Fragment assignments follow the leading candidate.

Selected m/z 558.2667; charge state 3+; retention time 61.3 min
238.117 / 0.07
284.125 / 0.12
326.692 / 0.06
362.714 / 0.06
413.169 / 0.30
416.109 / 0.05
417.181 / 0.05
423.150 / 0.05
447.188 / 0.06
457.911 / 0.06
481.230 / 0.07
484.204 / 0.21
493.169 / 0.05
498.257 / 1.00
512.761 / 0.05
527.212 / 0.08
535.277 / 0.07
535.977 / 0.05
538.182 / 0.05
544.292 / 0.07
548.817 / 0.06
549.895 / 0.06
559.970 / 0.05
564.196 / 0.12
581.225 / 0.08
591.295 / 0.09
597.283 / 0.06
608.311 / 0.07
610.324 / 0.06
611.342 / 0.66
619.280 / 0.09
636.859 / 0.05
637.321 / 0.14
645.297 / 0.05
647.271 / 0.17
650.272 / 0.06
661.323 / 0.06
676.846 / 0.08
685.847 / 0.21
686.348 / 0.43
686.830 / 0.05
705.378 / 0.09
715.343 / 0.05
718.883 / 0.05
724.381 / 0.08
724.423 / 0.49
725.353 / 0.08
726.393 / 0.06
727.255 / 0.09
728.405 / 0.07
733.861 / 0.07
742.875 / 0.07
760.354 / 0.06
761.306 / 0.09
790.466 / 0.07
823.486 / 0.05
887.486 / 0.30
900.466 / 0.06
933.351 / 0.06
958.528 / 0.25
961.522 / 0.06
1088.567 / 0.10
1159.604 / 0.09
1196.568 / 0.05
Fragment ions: 498.26 (y3), 611.34 (y4), 724.42 (y5), 887.49 (y6), 413.17 (PDAE internal), 958.53 (y7), 685.85 (y11²⁺), 484.20 (PDAEA internal), 647.27 (PDAEAY internal), 637.32 (y10²⁺), 284.13 (PDA internal), 676.85 (y11-H2O²⁺), 733.86 (y12-H2O²⁺), 544.29 (y8²⁺), 742.88 (y12²⁺), 535.28 (y8-H2O²⁺), 481.23 (y3-NH3), 362.71 (y5²⁺)
Best hit: GMNPDAEAYLIWHR (very high)
Mass error: -2.7 ppm
Intensity explained: 56%
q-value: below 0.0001
Precursor neutral mass: 1671.778 Da
Stretches of unproven order: G1-M2, D5-A6, W12-R14

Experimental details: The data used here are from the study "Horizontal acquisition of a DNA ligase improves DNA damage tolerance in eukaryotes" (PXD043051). The sample was prepared from Adineta vaga. The sample: material: whole animal soluble protein extract. Digestion protease: trypsin. The instrument was timsTOF Pro.